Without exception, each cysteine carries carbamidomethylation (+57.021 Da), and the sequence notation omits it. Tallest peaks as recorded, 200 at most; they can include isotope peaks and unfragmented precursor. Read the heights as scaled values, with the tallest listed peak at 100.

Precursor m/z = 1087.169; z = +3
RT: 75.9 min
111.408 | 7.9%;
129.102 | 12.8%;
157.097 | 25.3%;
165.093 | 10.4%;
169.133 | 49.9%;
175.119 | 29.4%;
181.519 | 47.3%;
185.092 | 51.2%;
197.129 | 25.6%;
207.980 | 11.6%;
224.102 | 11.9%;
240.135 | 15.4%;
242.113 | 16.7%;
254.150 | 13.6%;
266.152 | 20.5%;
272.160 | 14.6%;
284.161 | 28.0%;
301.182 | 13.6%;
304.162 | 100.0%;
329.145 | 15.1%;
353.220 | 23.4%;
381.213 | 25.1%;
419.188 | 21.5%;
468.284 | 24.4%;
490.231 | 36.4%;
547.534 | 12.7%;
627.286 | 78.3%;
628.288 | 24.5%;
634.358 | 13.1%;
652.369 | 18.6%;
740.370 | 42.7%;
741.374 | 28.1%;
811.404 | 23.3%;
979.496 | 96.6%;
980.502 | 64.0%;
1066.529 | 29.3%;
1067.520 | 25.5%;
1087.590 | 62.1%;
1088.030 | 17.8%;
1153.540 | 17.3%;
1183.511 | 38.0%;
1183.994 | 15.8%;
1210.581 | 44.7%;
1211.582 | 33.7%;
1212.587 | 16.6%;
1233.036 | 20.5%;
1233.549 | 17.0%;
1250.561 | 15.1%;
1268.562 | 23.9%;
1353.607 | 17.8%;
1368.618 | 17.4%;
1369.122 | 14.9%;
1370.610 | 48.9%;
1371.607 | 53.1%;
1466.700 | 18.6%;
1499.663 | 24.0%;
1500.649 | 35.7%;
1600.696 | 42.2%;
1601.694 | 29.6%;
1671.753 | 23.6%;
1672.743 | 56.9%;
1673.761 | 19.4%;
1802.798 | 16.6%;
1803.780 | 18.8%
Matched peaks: 157.097: int SP-CO; 169.133: int PV-CO; 175.119: y1; 185.092: int SP; 197.129: int PV; 224.102: b3-H2O; 240.135: int PAA; 242.113: b3; 254.150: int SLA-H2O; 266.152: int SPV-H2O; 272.160: int SLA; 284.161: int SPV; 304.162: y2; 329.145: b4; 353.220: int PAAL; 381.213: int PSPV; 419.188: y3; 468.284: int PVSLA; 490.231: y4; 627.286: y5; 628.288: y5 M+1; 740.370: y6; 741.374: y6 M+1; 811.404: y7; 979.496: y9; 980.502: y9 M+1; 1066.529: y10; 1210.581: y12; 1211.582: y12 M+1; 1212.587: y12 M+2; 1370.610: y13; 1371.607: y13 M+1; 1499.663: y14; 1600.696: y15; 1601.694: y15 M+1; 1671.753: y16; 1802.798: y17
Candidates: {"GSPSPVSLAVSSESATMATECGSSPAALHADER": "secure"}
Modifications: only the fixed ones
Elemental formula: C132H215N39O53S2
Calculated mass: 3258.4769 Da
Matched intensity: 68%
Backbone bonds with an ion: 17 of 32
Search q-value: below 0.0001
Protein: Uncharacterized protein (TGME49_239400, A0A125YXW8)
Protein's organism: Toxoplasma gondii
Measured neutral mass: 3258.485 Da
Order not shown by the fragments: G1-P3, P5-T16, G22-S23, P25-A26

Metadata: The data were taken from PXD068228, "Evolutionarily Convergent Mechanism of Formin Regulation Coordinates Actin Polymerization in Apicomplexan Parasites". The sample comes from Toxoplasma gondii ME49. Recorded for this sample: strain: ME49; extract: in-gel tryptic digest. Proteins were cut into peptides with trypsin. Analysis was carried out on Orbitrap Eclipse.